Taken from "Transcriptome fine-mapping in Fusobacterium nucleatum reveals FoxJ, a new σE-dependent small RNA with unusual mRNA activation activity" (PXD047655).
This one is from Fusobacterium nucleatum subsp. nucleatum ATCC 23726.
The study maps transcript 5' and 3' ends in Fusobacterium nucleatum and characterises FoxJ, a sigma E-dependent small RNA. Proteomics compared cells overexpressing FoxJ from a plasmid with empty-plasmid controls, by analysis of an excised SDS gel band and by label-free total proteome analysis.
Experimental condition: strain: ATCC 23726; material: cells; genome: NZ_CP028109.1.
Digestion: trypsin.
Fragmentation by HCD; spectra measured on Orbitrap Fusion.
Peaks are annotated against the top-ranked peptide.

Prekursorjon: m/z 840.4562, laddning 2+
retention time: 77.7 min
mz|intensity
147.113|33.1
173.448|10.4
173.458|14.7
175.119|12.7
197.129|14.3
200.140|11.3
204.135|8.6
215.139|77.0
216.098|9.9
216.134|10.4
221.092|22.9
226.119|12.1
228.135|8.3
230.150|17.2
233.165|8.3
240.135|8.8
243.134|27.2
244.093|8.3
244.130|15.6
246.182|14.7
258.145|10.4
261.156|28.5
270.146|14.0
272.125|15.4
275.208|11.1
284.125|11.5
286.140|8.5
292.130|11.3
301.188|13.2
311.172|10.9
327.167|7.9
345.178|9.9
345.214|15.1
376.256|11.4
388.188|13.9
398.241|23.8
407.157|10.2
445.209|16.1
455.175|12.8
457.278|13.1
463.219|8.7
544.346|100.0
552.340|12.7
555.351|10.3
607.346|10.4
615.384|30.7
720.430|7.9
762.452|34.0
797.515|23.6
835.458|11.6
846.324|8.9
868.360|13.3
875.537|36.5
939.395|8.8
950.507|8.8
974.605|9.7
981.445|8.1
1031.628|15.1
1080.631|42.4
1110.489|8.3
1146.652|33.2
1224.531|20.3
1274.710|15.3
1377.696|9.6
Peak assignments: 147.113 -> y(1) +K, 275.208 -> y(2) +K, 376.256 -> y(3) +T, 544.346 -> y(5) +PA, 615.384 -> y(6) +A, 762.452 -> y(7) +F, 875.537 -> y(8) +I, 974.605 -> y(9) +V, 1031.628 -> y(10) +G, 1146.652 -> y(11) +D, 1274.710 -> y(13) +GA, 243.134 -> b(2) +EI, 463.219 -> b(4) +YG, 388.188 -> b(3)-H2O, 445.209 -> b(4)-H2O, 215.139 -> a(2), 221.092 -> internal YG, 230.150 -> internal TK, 240.135 -> internal APA, 244.093 -> internal GAD, 270.146 -> internal PAT, 272.125 -> internal DGV, 292.130 -> internal YGA, 301.188 -> internal ATK, 398.241 -> internal PATK, 407.157 -> internal YGAD
Ranking:
1. EIYGADGVIFAPATKK	0.99
Formula: C78H122N18O23 | Mass error: +2.9 ppm | Bonds covered: 13 of 15 | Organism: Fusobacterium nucleatum | Stretches of unproven order: E1-I2, P12-A13